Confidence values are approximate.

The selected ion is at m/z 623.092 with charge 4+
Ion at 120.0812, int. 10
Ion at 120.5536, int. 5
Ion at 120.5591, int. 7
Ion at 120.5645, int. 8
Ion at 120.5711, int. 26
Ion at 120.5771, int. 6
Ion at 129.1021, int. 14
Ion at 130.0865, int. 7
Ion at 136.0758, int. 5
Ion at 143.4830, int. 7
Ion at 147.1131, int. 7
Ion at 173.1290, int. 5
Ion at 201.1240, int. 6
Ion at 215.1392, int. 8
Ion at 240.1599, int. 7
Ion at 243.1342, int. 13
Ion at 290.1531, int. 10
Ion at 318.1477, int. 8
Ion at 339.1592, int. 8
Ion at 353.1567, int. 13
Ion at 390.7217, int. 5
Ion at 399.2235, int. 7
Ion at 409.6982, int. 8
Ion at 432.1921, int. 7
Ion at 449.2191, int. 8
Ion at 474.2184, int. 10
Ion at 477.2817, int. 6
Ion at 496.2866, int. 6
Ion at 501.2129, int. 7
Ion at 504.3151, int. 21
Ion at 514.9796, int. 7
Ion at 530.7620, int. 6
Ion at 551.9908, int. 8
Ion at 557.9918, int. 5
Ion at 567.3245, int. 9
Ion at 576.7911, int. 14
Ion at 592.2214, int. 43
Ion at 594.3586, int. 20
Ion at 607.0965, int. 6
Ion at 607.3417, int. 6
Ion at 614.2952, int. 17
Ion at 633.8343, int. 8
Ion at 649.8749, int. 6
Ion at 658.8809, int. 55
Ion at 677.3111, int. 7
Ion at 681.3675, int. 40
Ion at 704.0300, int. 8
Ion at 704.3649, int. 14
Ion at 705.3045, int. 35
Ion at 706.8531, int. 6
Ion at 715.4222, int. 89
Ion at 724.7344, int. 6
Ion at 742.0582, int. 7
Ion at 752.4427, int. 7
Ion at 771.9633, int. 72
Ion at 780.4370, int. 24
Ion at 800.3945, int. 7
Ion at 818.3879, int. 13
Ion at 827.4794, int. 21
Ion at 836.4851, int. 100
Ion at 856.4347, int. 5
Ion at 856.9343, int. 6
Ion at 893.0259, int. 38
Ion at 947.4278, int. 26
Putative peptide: (cam)-M(ox)INC(cam)LLELLELRVDTVAGTKK - 0.40
Precursor neutral mass: 2488.339 Da
Peak labels:
y1+: 147.1131
y5+: 504.3151
y11++: 594.3586
y12++: 658.8809
y13++: 715.4222
y13+++: 477.2817
y14++: 771.9633
y14+++: 514.9796
y15++: 836.4851
y15+++: 557.9918
y16++: 893.0259
y19+++: 724.7344
b2+: 318.1477
b3+: 432.1921
b4+: 592.2214
b5+: 705.3045
b6+: 818.3879
b7+: 947.4278
y1-H2O+: 129.1021
y1-NH3+: 130.0865
y12-H2O++: 649.8749
y15-H2O++: 827.4794
a2+: 290.1531
a5+: 677.3111
p-CH4SO++++: 607.0965
internal TV-CO: 173.1290
internal TV: 201.1240
internal LE-CO: 215.1392
internal LE: 243.1342
p-CH4SO++++ 13C: 607.3417

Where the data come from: The sample analysed here came from Caenorhabditis elegans. Sample conditions: treatment: BS3 cross-linking; dose: 0.5 mM BS3; extract: in-gel trypsin digest of cross-linked bands. Cleavage enzyme: trypsin. The measurements were made on Orbitrap Ascend.